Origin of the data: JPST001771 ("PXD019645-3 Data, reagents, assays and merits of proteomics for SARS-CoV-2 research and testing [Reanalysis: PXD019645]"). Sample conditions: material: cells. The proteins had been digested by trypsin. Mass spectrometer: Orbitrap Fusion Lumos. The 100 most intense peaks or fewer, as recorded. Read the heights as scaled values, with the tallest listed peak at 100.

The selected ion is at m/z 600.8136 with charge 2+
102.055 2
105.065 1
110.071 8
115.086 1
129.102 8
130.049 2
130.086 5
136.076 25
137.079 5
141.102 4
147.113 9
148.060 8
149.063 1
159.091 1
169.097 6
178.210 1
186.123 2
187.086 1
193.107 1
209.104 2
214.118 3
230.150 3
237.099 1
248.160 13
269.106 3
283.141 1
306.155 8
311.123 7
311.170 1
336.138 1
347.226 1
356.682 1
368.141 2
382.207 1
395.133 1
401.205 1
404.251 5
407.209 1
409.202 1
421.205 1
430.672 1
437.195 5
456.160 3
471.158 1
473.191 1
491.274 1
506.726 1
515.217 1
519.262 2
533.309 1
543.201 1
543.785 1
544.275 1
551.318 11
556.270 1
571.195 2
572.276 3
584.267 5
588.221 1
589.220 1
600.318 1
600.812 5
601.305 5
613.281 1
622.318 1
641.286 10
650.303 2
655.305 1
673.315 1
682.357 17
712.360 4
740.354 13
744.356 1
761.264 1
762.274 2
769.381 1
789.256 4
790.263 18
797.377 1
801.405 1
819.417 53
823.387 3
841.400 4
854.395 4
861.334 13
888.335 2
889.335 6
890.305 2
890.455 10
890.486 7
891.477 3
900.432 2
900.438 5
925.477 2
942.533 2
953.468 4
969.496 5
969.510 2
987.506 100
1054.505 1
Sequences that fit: {"GGVPAHMFGVTK": "almost certain, 99%"}
Modifications: none
Theoretical neutral mass: 1199.6121 Da
Error: +0.4 ppm
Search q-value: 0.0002
Observed mass: 1199.613 Da
Identified fragments: 987.506: y9; 819.417: y7; 682.357: y6; 248.160: y2; 551.318: y5; 641.286: internal PAHMFG; 890.455: y8; 147.113: y1; 110.071: Imm-H; 306.155: internal PAH; 129.102: y1-H2O; 169.097: internal PA; 404.251: y4; 969.496: y9-H2O; 584.267: internal PAHMF; 600.812: precursor++; 437.195: internal PAHM; 130.086: y1-NH3; 141.102: internal PA-CO; 854.395: b9; 953.468: b10; 214.118: b3; 269.106: internal HM; 230.150: y2-H2O; 650.303: b7; 209.104: internal AH; 519.262: b6; 186.123: a3; 491.274: a6; 801.405: y7-H2O; 311.170: b4; 797.377: b8; 336.138: internal MFG; 401.205: y7-H2O++; 533.309: y5-H2O; 347.226: y3; 769.381: a8; 382.207: b5; 1054.505: b11